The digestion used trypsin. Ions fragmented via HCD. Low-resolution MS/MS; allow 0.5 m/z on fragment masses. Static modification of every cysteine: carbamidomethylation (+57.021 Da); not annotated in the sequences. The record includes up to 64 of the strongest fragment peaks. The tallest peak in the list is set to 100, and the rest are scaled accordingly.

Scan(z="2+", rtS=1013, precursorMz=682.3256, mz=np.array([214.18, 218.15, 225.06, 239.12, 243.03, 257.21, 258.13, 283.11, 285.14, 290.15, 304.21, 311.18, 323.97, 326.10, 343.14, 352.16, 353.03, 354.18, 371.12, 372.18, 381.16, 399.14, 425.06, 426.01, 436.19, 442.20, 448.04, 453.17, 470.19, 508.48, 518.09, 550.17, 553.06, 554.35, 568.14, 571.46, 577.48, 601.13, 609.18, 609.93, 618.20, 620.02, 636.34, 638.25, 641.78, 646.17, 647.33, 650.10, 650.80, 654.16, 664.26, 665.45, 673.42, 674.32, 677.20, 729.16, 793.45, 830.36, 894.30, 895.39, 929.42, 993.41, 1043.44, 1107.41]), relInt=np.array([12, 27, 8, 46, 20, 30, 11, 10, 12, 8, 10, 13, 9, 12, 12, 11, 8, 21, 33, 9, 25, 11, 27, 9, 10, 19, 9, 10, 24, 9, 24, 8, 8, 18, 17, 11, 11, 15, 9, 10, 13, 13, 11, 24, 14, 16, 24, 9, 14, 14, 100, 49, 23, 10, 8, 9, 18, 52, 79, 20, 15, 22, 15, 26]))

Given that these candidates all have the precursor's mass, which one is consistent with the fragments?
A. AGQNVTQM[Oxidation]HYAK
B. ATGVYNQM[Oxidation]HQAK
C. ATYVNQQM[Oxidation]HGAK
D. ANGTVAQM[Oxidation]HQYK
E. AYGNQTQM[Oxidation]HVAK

A, peptide AGQNVTQM[Oxidation]HYAK. A count of matched b and y ions gives 16 for A, 4 for B, 4 for C, 3 for D and 5 for E.

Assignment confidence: confident
Annotated peaks:
218.15: y2
239.12: b3-H2O
257.21: b3
343.14: a4
354.18: b4-NH3
371.12: b4
372.18: b4+i
381.16: y3
442.20: a5
453.17: b5-NH3
470.19: b5
518.09: y4
553.06: b6-H2O
554.35: y9²⁺ or b6-NH3
618.20: y10²⁺
673.42: precursor-H2O²⁺
793.45: y6
894.30: y7
895.39: y7+i
993.41: y8
1107.41: y9